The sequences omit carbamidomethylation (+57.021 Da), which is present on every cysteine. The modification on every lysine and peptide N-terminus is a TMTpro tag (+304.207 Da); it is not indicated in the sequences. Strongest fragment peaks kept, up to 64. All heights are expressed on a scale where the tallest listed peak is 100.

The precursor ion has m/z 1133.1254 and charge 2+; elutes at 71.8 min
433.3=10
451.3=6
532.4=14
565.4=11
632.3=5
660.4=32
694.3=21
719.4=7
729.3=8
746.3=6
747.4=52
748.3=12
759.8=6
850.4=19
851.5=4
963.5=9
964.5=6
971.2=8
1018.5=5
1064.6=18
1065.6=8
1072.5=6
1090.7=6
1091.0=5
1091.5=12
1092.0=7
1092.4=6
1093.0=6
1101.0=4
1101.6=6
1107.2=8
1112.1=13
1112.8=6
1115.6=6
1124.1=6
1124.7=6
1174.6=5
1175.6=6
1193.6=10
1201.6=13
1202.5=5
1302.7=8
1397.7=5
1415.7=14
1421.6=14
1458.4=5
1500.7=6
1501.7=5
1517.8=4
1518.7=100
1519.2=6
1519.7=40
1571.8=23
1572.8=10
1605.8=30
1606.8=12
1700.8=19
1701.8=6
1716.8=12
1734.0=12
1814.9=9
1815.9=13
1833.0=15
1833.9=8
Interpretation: QVQSPPMETLGVENK - secure
Molecular formula: C86[13C]14H167N21[15N]4O31S
Theoretical neutral mass: 2264.2332 Da
Bond coverage: 12 of 14
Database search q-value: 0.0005
Protein: ADAM metallopeptidase domain 7 (ADAM7, A0A5K1VF20)
Position in protein: 700-714
Protein's organism: Macaca mulatta
Explained peaks:
433.3 b1
451.3 y1
532.4 b2
565.4 y2
632.3 a3
660.4 b3
694.3 y3
719.4 a4
729.3 b4-18
747.4 b4
748.3 b4 13C
759.8 y11^2+
850.4 y5
851.5 y5 13C
963.5 y6
964.5 y6 13C
1064.6 y7
1065.6 y7 13C
1072.5 b7
1124.1 precursor-18^2+
1175.6 y8-18
1193.6 y8
1201.6 b8
1202.5 b8 13C
1302.7 b9
1397.7 b10-18
1415.7 b10
1421.6 y10
1518.7 y11
1571.8 b12
1572.8 b12 13C
1605.8 y12
1606.8 y12 13C
1700.8 b13
1701.8 b13 13C
1716.8 y13-17
1734.0 y13
1814.9 b14
1815.9 y14-17
1833.0 y14
1833.9 y14 13C

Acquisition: Taxonomy: Macaca mulatta. Conditions of this sample: run type: fraction series; material: seminal fluid; mixed conditions: pre-THC, moderate THC, heavy THC and post-discontinuation samples plus pooled reference. Peptides were generated by digestion with trypsin. Mass spectrometer: Orbitrap Fusion. Fragment masses are of low resolution, good to about 0.5 m/z.